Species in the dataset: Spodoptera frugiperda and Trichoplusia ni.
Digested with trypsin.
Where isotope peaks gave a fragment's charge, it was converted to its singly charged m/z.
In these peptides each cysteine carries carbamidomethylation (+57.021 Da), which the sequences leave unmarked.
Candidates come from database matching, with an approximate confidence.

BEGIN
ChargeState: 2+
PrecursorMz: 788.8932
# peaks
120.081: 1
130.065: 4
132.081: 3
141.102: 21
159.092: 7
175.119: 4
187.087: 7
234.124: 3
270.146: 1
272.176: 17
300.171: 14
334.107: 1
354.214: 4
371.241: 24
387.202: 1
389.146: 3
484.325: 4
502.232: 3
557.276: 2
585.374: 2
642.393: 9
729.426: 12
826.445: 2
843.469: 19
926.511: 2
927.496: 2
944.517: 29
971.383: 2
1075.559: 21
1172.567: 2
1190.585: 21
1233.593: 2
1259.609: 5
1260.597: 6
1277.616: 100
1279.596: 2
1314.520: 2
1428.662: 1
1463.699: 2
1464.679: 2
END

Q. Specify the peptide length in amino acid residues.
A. A total of 14 residues.

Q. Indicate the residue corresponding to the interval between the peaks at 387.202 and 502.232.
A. Measured gap 115.030 versus residue mass 115.027: a match to aspartate (D).

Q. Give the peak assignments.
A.
y1: 175.12
y3: 371.24
y4: 484.33
y5: 585.37
y6: 642.39
y7: 729.43
y8: 843.47
y9: 944.52
y10: 1075.56
y11: 1190.59
y12: 1277.62
y13: 1463.70
b2: 300.17
b3: 387.20
b4: 502.23
y3-NH3: 354.21
y8-NH3: 826.45
y9-H2O: 926.51
y9-NH3: 927.50
y11-H2O: 1172.57
y12-H2O: 1259.61
y12-NH3: 1260.60
a2: 272.18
SDM internal: 334.11
WSD internal: 389.15
imm(W): 159.09

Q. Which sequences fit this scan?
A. LWSDMTNSGTIPVR
P(correct): 99%

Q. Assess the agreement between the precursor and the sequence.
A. The expected m/z is 788.8930, making the error +0.2 ppm.

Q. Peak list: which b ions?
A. b2, b3 and b4.

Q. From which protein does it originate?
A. Pentatricopeptide repeat-containing protein 2, mitochondrial-like (LOC113504744, A0A7E5WRQ0, Trichoplusia ni), residues 214 to 227.